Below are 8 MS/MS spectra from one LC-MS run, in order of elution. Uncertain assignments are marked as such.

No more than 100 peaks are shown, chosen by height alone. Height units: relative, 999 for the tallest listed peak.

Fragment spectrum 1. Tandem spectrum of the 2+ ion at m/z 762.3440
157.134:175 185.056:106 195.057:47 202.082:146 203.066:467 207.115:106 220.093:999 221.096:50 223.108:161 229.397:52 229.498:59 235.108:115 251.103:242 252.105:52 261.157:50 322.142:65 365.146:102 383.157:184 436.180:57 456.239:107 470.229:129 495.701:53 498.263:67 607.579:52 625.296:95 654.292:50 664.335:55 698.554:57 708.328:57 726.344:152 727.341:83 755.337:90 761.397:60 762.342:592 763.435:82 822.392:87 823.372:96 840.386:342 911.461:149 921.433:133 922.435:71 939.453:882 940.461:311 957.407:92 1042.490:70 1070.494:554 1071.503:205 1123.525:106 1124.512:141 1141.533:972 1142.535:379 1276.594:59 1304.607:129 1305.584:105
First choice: ALDTSHTNVMAYSN
Certainty: 0.99
Not ruled out: none found
Marked peaks:
ion	m/z
a_2	157.134
y_2-H2O	202.082
y_2-NH3	203.066
int AY-CO	207.115
y_2	220.093
y_2 M+1	221.096
int YS-CO	223.108
int AY	235.108
int YS	251.103
int YS M+1	252.105
int AYS	322.142
y_3-H2O	365.146
y_3	383.157
y_4-H2O	436.180
b_9²⁺	470.229
b_6	625.296
b_7-H2O	708.328
b_7	726.344
b_7 M+1	727.341
prec²⁺	762.342
b_8	840.386
a_9	911.461
b_9	939.453
b_9 M+1	940.461
b_10	1070.494
b_10 M+1	1071.503
b_11-H2O	1123.525
b_11-NH3	1124.512
b_11	1141.533
b_11 M+1	1142.535
a_12	1276.594
b_12	1304.607

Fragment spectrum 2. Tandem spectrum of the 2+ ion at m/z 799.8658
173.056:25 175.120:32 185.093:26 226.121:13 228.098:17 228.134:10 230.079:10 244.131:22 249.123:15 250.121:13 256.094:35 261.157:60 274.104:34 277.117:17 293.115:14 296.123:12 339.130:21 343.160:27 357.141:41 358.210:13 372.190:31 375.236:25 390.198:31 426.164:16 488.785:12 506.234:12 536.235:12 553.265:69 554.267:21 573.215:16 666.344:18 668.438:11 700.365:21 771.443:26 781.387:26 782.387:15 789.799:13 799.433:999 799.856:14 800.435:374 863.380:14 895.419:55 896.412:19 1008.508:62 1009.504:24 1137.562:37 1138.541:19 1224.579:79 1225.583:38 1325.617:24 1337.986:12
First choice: N[Deamidated]GTTSEINDIYENK
Certainty: 0.90
Not ruled out: none found
Marked peaks:
ion	m/z
b_2	173.056
int IN	228.134
int ND	230.079
y_2-NH3	244.131
b_3-H2O	256.094
y_2	261.157
b_3	274.104
int YE	293.115
int IND	343.160
b_4-H2O	357.141
y_3-H2O	372.190
y_3	390.198
y_4-NH3	536.235
y_4	553.265
y_4 M+1	554.267
b_6-H2O	573.215
y_5	666.344
y_6	781.387
y_6 M+1	782.387
y_7	895.419
y_8	1008.508
y_8 M+1	1009.504
y_9	1137.562
y_10	1224.579
y_10 M+1	1225.583
y_11	1325.617

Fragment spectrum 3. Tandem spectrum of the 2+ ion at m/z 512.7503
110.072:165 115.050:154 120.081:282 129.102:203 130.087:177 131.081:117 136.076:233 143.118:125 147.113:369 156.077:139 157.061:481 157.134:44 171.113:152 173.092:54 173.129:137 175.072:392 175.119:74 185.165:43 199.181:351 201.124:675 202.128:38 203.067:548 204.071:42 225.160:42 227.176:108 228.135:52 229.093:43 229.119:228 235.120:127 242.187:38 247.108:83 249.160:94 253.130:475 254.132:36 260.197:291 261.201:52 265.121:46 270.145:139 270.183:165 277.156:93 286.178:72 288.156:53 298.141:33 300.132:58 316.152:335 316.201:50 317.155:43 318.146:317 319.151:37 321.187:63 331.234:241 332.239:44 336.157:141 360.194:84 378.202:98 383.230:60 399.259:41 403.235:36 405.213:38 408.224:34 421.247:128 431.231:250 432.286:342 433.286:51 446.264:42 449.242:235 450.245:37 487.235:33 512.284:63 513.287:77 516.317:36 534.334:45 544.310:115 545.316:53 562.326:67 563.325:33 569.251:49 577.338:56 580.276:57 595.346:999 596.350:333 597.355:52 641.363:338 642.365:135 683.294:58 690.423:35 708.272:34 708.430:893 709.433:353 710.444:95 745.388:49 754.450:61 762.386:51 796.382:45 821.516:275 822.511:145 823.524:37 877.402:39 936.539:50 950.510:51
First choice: DLLNNAMPH
Certainty: 0.85
Not ruled out: none found
Marked peaks:
ion	m/z
immonium H	110.072
y_1	156.077
a_2	201.124
a_2 M+1	202.128
b_2	229.119
y_2-H2O	235.120
y_2	253.130
y_2 M+1	254.132
y_5	569.251
y_6	683.294
y_7	796.382

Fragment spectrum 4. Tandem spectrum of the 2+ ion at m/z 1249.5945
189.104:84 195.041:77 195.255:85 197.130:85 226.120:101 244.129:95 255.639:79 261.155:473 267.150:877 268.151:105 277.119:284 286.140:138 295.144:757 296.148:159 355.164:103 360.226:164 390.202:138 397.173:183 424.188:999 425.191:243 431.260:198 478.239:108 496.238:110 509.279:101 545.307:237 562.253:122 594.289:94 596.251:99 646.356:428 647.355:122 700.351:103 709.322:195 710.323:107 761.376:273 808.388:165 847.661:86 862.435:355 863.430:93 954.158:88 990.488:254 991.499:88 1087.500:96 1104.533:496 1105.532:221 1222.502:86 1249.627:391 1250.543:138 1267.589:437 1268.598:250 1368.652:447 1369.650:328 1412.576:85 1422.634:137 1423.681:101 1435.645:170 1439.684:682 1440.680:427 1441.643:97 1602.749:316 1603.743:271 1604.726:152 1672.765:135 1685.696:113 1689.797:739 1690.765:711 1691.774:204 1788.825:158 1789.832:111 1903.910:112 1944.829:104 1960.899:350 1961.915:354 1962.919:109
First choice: FFEIGDVSYATYNQTDTNAVNK at M+1
Certainty: 0.90
Not ruled out: none found
Marked peaks:
ion	m/z
y_2-NH3	244.129
y_2	261.155
a_2	267.150
a_2 M+1	268.151
int FE	277.119
int IGD	286.140
b_2	295.144
b_2 M+1	296.148
y_3	360.226
int FEI	390.202
b_3	424.188
b_3 M+1	425.191
y_4	431.260
y_5	545.307
b_5	594.289
y_6	646.356
y_6 M+1	647.355
b_6	709.322
b_6 M+1	710.323
y_7	761.376
b_7	808.388
y_8	862.435
y_9	990.488
y_9 M+1	991.499
y_10-NH3	1087.500
y_10	1104.533
y_10 M+1	1105.532
y_11	1267.589
y_11 M+1	1268.598
y_12	1368.652
y_12 M+1	1369.650
y_13-NH3	1422.634
y_13	1439.684
y_13 M+1	1440.680
y_14	1602.749
y_14 M+1	1603.743
y_15-NH3	1672.765
y_15	1689.797
y_16	1788.825
y_16 M+1	1789.832
y_17	1903.910
y_18	1960.899
y_18 M+1	1961.915
y_18 M+2	1962.919

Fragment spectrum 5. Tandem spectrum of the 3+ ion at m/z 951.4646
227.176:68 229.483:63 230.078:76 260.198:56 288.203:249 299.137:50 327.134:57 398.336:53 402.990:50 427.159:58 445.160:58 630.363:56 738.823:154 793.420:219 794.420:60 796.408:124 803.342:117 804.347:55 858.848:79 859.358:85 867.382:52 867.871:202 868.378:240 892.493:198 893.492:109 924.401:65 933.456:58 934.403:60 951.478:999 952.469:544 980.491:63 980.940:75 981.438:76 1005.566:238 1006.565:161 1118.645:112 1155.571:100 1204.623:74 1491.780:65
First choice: NN[Deamidated]NTVSHVIEDHDEEILVYLNDIR
Certainty: 0.60
Not ruled out: N[Deamidated]NNTVSHVIEDHDEEILVYLNDIR (prob. 0.30)
The doubt is over which residue is modified.
Marked peaks under the best match:
ion	m/z
int IL	227.176
b_2	230.078
y_2	288.203
b_4-H2O	427.159
b_4	445.160
y_5	630.363
b_13²⁺	738.823
y_6	793.420
y_6 M+1	794.420
b_14²⁺	803.342
b_15-H2O²⁺	858.848
b_15-H2O²⁺ M+1	859.358
b_8	867.382
b_15²⁺	867.871
b_15²⁺ M+1	868.378
y_7	892.493
y_7 M+1	893.492
b_16²⁺	924.401
b_9	980.491
b_17²⁺	980.940
b_17²⁺ M+1	981.438
y_8	1005.566
y_8 M+1	1006.565
y_9	1118.645
y_20²⁺	1204.623
y_12	1491.780

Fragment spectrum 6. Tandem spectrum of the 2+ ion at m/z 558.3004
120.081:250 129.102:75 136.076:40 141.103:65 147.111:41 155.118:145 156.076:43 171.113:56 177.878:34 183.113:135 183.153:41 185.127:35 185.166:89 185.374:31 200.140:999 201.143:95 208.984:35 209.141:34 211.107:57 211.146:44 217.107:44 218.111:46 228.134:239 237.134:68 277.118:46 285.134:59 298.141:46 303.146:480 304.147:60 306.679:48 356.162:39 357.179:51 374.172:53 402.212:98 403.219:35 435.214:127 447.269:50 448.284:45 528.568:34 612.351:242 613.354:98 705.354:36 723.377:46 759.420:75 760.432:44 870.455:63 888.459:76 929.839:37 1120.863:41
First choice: NIEFPLVHF
Certainty: 0.99
Not ruled out: none found
Marked peaks:
ion	m/z
immonium F	120.081
a_2	200.140
a_2 M+1	201.143
int VH-CO	209.141
b_2-NH3	211.107
int PL	211.146
b_2	228.134
int VH	237.134
int EF	277.118
y_2-H2O	285.134
y_2	303.146
y_2 M+1	304.147
y_5²⁺	306.679
int EFP-H2O	356.162
b_3	357.179
int EFP	374.172
y_3	402.212
y_3 M+1	403.219
int PLVH	447.269
y_5	612.351
y_5 M+1	613.354
y_6	759.420
y_7-H2O	870.455
y_7	888.459

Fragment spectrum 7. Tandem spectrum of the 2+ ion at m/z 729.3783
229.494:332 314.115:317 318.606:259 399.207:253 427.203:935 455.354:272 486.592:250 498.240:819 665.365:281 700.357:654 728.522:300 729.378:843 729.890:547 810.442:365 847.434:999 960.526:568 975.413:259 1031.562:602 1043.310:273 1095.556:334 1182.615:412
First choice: C[Pyro-carbamidomethyl]GILAIFHSSIEK
Certainty: 0.70
Not ruled out: none found
Marked peaks:
ion	m/z
b_3	314.115
a_4	399.207
b_4	427.203
b_5	498.240
y_6	700.357
prec²⁺	729.378
y_7	847.434
y_8	960.526
y_9	1031.562
b_11	1182.615

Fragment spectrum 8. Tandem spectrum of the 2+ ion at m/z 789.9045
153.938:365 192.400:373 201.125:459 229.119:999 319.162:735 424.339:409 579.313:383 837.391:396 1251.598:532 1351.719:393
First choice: IDVSDLVEEIFN[Deamidated]GK
Certainty: 0.75
Not ruled out: none found
Marked peaks:
ion	m/z
a_2	201.125
b_2	229.119
y_3	319.162
y_5	579.313
y_7	837.391
y_11	1251.598

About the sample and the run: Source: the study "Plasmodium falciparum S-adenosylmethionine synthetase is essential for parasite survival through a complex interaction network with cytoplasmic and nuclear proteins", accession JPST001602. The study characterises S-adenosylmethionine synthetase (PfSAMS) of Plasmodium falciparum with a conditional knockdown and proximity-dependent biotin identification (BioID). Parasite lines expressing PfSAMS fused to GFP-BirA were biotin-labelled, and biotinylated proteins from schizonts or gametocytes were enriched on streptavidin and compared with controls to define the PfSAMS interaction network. The sample: organism: Plasmodium falciparum; strain: NF54; extract: streptavidin pull-down of biotinylated proteins; method: nanoLC-MS/MS Orbitrap Exploris 480 DDA positive mode. Proteins were subjected to digestion with trypsin. The spectra were recorded with HCD fragmentation.